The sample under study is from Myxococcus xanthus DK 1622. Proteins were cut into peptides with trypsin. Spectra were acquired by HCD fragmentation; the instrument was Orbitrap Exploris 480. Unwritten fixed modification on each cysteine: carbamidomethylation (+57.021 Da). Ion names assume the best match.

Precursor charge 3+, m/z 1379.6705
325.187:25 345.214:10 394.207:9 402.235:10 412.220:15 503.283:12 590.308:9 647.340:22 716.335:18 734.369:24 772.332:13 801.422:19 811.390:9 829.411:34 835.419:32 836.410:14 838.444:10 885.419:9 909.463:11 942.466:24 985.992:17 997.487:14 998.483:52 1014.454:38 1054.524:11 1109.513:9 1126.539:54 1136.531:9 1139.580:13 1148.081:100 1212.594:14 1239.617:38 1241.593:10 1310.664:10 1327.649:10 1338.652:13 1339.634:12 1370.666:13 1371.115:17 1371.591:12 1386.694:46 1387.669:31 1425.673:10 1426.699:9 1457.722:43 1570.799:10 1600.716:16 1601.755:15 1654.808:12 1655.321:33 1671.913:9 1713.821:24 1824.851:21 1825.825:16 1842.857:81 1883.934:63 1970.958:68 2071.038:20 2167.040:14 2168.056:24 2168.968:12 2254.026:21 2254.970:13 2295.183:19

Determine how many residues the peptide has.
Its length is 39 residues.

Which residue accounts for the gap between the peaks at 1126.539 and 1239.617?
The spacing of 113.078 matches leucine or isoleucine (L/I), whose residue mass is 113.084.

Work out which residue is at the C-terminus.
K, that is, lysine.

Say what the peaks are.
345.214 y3; 402.235 y4; 503.283 y5; 590.308 y6; 647.340 y7; 734.369 y8; 835.419 y9; 998.483 y10; 1126.539 y11; 1239.617 y12; 1386.694 y13; 1457.722 y14; 1570.799 y15; 1883.934 y18; 942.466 y18++; 1970.958 y19; 985.992 y19++; 2295.183 y22; 1148.081 y22++; 1212.594 y23++; 1654.808 y32++; 716.335 b6; 829.411 b7; 997.487 b9; 1054.524 b10; 1600.716 b15; 1713.821 b16; 1842.857 b17; 2167.040 b20; 2254.026 b21; 1109.513 y11-NH3; 885.419 y17-NH3++; 1139.580 y22-NH3++; 811.390 b7-H2O; 1824.851 b17-H2O; 325.187 int. PQV; 412.220 int. PQVS; 1655.321 y32++ isotope; 2168.056 b20 isotope

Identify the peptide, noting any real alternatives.
WLATDELPAGGESSWIEPQVSPDTLAFLQYTSGSTGTPK
How sure: very strong

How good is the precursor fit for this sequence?
That is an error of -0.1 ppm, since the calculated m/z is 1379.6707.

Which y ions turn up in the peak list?
y3, y4, y5, y6, y7, y8, y9, y10, y11, y12, y13, y14, y15, y18, y19, y22, y23 and y32.

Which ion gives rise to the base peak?
That peak, m/z 1148.081, is y22++: the last 22 residues (PQVSPDTLAFLQYTSGSTGTPK), charge 2+.